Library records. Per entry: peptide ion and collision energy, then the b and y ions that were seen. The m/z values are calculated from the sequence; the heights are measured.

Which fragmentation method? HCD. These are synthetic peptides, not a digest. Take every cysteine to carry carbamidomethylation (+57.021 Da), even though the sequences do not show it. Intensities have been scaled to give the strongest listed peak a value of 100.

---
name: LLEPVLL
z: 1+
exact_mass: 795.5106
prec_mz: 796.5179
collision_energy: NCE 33
mass: [227.175, 245.186, 344.254, 356.218, 441.307, 453.271, 552.339, 570.350, 665.423]
rel: [48, 48, 4, 23, 100, 12, 28, 7, 14]
ion: ["b2", "y2", "y3", "b3", "y4", "b4", "b5", "y5", "b6"]

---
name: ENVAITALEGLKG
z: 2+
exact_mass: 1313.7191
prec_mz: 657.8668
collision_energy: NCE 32
mass: [204.134, 244.093, 317.218, 343.161, 374.240, 414.198, 503.282, 527.282, 616.366, 687.404, 699.367, 788.451, 901.535, 972.572, 1071.641]
rel: [23, 49, 3, 52, 26, 39, 20, 4, 18, 28, 2, 100, 58, 44, 6]
ion: ["y2", "b2", "y3", "b3", "y4", "b4", "y5", "b5", "y6", "y7", "b7", "y8", "y9", "y10", "y11"]

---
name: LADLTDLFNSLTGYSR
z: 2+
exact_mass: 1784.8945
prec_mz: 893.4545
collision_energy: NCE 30
mass: [175.119, 185.128, 262.151, 300.155, 413.239, 425.214, 482.236, 514.287, 579.301, 583.283, 629.314, 687.338, 696.367, 742.398, 743.880, 783.400, 801.394, 889.467, 897.442, 1003.509, 1044.511, 1090.542, 1157.595, 1203.626, 1272.622, 1304.673, 1373.670, 1486.754, 1601.781]
rel: [7, 16, 17, 87, 13, 7, 32, 13, 1, 51, 29, 4, 19, 14, 2, 34, 2, 8, 75, 3, 100, 4, 36, 1, 59, 1, 57, 7, 9]
ion: ["y1", "b2", "y2", "b3", "b4", "y3", "y4", "b5", "y10^2", "y5", "b6", "y12^2", "y6", "b7", "y13^2", "y7", "y14^2", "b8", "y8", "b9", "y9", "b10", "y10", "b11", "y11", "b12", "y12", "y13", "y14"]

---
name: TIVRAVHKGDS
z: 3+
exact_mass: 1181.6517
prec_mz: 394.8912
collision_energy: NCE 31
mass: [106.050, 215.139, 221.077, 272.130, 406.193, 435.233, 453.288, 470.309, 481.798, 484.767, 541.309, 543.252, 640.414, 713.358, 777.473]
rel: [5, 5, 1, 2, 14, 3, 3, 2, 2, 100, 30, 9, 2, 1, 1]
ion: ["y1", "b2", "y2", "y5^2", "y4", "y8^2", "b8^2", "b4", "b9^2", "y9^2", "y10^2", "y5", "b6", "y7", "b7"]

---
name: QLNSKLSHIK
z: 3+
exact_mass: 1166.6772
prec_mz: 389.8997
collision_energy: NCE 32
mass: [147.113, 199.132, 242.150, 242.648, 260.197, 299.190, 356.193, 363.237, 406.753, 463.775, 484.288, 571.320, 597.372, 725.467, 812.499]
rel: [100, 7, 7, 4, 30, 6, 4, 10, 48, 15, 59, 20, 70, 16, 13]
ion: ["y1", "y3^2", "b2", "y4^2", "y2", "y5^2", "b3", "y6^2", "y7^2", "y8^2", "y4", "b5", "y5", "y6", "y7"]

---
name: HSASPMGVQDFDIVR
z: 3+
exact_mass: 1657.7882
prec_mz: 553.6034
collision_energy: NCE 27
mass: [175.119, 240.614, 334.645, 383.167, 384.179, 387.271, 446.730, 480.220, 502.298, 611.261, 649.367, 668.282, 682.337, 742.846, 764.394, 767.350, 892.452, 1010.436, 1048.542]
rel: [10, 10, 29, 15, 8, 14, 7, 6, 21, 23, 31, 100, 8, 18, 71, 27, 57, 10, 9]
ion: ["y1", "b5^2", "b7^2", "b4", "b8^2", "y3", "y7^2", "b5", "y4", "b6", "y5", "b7", "y12^2", "b14^2", "y6", "b8", "y7", "b10", "y9"]

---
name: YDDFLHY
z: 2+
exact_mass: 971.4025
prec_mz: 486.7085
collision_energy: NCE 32
mass: [182.081, 279.098, 319.140, 394.124, 432.224, 579.293, 694.320, 791.336, 809.346]
rel: [11, 15, 100, 7, 15, 12, 28, 6, 44]
ion: ["y1", "b2", "y2", "b3", "y3", "y4", "y5", "b6", "y6"]

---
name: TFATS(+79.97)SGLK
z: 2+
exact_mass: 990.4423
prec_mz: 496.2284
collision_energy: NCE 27
mass: [147.113, 249.123, 260.197, 317.218, 320.160, 372.170, 404.250, 445.705, 571.249, 672.296, 743.333, 890.402]
rel: [11, 58, 2, 4, 8, 3, 12, 10, 6, 12, 100, 9]
ion: ["y1", "b2", "y2", "y3", "b3", "y7^2", "y4", "y8^2", "y5", "y6", "y7", "y8"]